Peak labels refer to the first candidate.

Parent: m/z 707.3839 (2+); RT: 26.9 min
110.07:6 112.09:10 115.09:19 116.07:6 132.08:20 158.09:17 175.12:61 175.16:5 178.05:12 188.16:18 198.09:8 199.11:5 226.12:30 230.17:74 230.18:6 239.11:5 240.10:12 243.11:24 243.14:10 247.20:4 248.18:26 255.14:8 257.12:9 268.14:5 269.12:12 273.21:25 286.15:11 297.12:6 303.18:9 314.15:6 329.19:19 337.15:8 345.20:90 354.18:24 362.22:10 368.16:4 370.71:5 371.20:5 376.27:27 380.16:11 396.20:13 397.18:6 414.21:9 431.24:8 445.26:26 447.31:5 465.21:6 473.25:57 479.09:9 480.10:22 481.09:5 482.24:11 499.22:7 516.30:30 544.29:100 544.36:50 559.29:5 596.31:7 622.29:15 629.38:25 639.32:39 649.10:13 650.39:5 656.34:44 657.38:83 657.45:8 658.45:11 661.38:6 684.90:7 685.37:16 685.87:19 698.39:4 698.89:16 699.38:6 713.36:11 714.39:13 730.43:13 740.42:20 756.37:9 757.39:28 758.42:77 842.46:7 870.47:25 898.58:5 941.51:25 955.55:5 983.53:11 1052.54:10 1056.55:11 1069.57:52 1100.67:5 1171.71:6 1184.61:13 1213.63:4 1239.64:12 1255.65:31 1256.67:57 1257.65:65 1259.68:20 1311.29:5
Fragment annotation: 175.12: y1; 303.18: y2; 431.24: y3; 559.29: y4; 656.34: y5; 757.39: y6; 870.47: y7; 941.51: y8; 1069.57: y9; 345.20: b1; 473.25: b2; 544.29: b3; 657.38: b4; 758.42: b5; 983.53: b7; 1239.64: b9; 158.09: y1-NH3; 286.15: y2-NH3; 414.21: y3-NH3; 639.32: y5-NH3; 1052.54: y9-NH3; 740.42: b5-H2O; 445.26: a2; 516.30: a3; 629.38: a4; 730.43: a5; 199.11: int. TP; 226.12: int. PQ; 257.12: int. QQ; 354.18: int. PQQ; 482.24: int. PQQQ; 112.09: immonium R-NH3; 230.17: intact tag
Sequences that fit:
1. (tmt)-DQAITPQQQR (0.99)
Modified residues: a TMT 6/10/11-plex tag on the N-terminus; Elemental formula: C56[13C]4H101N18[15N]O20; Monoisotopic mass: 1412.7575 Da; Explained intensity: 55%; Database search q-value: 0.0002; Neutral mass: 1412.753 Da; Order not fixed by the main ion series: none

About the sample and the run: The protease here was trypsin.